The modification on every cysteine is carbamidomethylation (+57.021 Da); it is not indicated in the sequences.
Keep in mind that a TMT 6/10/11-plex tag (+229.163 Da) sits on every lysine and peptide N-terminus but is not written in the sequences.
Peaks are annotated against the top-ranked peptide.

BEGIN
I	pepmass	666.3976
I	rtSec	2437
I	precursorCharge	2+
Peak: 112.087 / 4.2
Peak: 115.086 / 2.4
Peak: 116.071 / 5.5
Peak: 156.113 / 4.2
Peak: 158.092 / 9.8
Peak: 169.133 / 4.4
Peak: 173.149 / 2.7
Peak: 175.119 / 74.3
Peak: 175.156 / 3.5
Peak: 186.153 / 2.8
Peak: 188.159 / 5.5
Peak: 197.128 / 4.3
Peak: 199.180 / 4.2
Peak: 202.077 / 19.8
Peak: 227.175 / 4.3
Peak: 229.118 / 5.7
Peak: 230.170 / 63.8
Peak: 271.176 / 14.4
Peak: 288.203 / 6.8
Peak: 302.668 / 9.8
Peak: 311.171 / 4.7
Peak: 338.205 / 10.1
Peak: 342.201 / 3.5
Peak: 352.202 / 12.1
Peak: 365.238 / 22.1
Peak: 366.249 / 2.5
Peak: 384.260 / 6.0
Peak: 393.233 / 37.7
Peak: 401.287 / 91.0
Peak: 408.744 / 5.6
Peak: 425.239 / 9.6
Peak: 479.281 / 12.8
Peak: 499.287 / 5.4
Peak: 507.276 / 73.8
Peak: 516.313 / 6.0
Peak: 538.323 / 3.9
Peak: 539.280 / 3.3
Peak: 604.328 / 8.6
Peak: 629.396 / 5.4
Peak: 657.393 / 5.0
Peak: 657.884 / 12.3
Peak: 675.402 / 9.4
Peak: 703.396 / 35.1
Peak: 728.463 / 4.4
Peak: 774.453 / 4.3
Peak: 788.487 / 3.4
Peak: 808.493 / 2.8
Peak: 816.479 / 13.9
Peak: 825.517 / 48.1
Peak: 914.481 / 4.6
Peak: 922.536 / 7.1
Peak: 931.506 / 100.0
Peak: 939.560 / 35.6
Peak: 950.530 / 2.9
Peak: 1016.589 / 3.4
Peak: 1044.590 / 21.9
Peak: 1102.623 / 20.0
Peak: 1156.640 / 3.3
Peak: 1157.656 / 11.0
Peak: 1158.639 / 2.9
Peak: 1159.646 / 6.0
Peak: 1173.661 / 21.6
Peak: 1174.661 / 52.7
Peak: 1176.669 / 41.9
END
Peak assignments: y1 +R (175.119), y2 +L (288.203), y3 +L (401.287), y4 +D (516.313), y5 +I (629.396), y6 +V (728.463), y7 +P (825.517), y8 +N (939.560), b1 +Y (393.233), b2 +N (507.276), b3 +P (604.328), b4 +V (703.396), b5 +I (816.479), b6 +D (931.506), b7 +L (1044.590), y1-NH3 (158.092), y2-NH3 (271.176), y3-NH3 (384.260), y4-NH3 (499.287), y7-NH3 (808.493), y8-NH3 (922.536), b6-NH3 (914.481), a1 (365.238), a2 (479.281), a4 (675.402), a5 (788.487), a7 (1016.589), p-H2O++ (657.393), p-NH3++ (657.884), internal-PV-CO (169.133), internal-PV (197.128), internal-LL-CO (199.180), internal-LL (227.175), internal-ID (229.118), internal-NPV (311.171), internal-IDL (342.201), internal-PVID (425.239), internal-PVIDL (538.323), imm. R-NH3 (112.087), tag ion (230.170)
Candidates, best first: {"YNPVIDLLR": "confident"}
PTMs: only the fixed ones; Mass error: -0.4 ppm; Explained intensity: 76%; Backbone bonds with an ion: 8 of 8; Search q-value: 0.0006; Measured neutral mass: 1330.781 Da; Order not fixed by the main ion series: none

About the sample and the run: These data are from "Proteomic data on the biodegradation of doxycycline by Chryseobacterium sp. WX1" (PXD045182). organism=Chryseobacterium sp. P567. Sample conditions: strain: WX1; material: cells; time: 24 h; medium: doxycycline degradation medium. The digest was prepared with trypsin. Fragmentation was carried out by HCD, with Orbitrap Exploris 480 as the instrument.